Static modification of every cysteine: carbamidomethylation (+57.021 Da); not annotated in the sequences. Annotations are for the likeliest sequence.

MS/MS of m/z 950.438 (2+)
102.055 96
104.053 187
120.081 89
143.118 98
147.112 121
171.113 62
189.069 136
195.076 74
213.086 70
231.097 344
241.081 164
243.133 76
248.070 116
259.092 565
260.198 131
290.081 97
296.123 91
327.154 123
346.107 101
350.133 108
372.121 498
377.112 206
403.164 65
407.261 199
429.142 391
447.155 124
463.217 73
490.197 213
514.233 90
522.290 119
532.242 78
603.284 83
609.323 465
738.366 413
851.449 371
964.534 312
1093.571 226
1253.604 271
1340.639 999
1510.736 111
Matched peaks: 1340.639 y11+ | 259.092 b2+ | 372.121 b3-H2O+ | 609.323 y5+ | 738.366 y6+ | 429.142 b4-H2O+ | 851.449 y7+ | 231.097 a2+ | 964.534 y8+ | 1253.604 y10+ | 1093.571 y9+ | 490.197 int. ISCE | 377.112 int. SCE | 407.261 y3+ | 104.053 Imm-M | 241.081 b2-H2O+ | 189.069 int. MG | 260.198 y2+ | 447.155 b4+ | 147.112 y1+ | 522.290 y4+ | 248.070 int. SC | 1510.736 y13+ | 350.133 int. SDF | 143.118 int. GI-CO | 290.081 int. CE | 102.055 a1+ | 120.081 Imm-F | 243.133 int. EL | 463.217 int. SDFL | 403.164 int. CEL | 171.113 int. GI
Likeliest peptide: EEMGISCELLESDFLK
Estimated probability: 0.99
Lower-ranked matches: n/a
Molecular formula: C81H130N18O30S2
Theoretical neutral mass: 1898.8642 Da
Explained intensity: 91%
Backbone bonds with an ion: 14 of 15
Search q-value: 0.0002
Precursor neutral mass: 1898.861 Da
Order taken from the database: none

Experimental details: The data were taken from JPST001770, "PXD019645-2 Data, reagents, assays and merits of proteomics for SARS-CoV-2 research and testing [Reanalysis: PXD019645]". The digest was prepared with trypsin. Spectrometer: Orbitrap Fusion Lumos.